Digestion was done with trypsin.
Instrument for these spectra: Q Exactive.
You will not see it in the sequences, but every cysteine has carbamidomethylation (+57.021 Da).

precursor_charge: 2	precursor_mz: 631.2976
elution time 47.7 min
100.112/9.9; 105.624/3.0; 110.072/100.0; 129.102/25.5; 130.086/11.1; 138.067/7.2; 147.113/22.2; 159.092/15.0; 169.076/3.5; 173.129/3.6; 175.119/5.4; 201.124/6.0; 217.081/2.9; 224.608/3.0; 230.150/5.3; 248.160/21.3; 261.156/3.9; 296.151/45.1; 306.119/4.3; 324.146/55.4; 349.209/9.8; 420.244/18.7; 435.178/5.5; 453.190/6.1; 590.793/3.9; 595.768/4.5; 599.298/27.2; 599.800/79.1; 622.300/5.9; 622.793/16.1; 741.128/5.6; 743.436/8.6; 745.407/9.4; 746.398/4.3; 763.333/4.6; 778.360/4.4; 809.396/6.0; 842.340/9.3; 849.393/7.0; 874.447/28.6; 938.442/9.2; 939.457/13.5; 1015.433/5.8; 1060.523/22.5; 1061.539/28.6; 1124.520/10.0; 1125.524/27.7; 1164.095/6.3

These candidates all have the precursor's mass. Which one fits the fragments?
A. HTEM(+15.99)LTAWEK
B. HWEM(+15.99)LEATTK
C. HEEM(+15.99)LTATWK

The answer is B. Count the b and y ions that match: 2 for A, 10 for B and 2 for C.

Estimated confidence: 99%
Marked peaks: 110.07 is immonium H, 129.10 is y1-H2O, 130.09 is y1-NH3, 147.11 is y1, 159.09 is immonium W, 230.15 is y2-H2O, 248.16 is y2, 296.15 is a2, 324.15 is b2, 349.21 is y3, 420.24 is y4, 435.18 is b3-H2O, 453.19 is b3, 599.30 is prec-CH4SO²⁺, 622.30 is prec-H2O²⁺, 622.79 is prec-NH3²⁺, 745.41 is y7-CH4SO, 809.40 is y7, 842.34 is b6, 849.39 is b7-CH4SO, 874.45 is y8-CH4SO, 938.44 is y8, 1060.52 is y9-CH4SO, 1124.52 is y9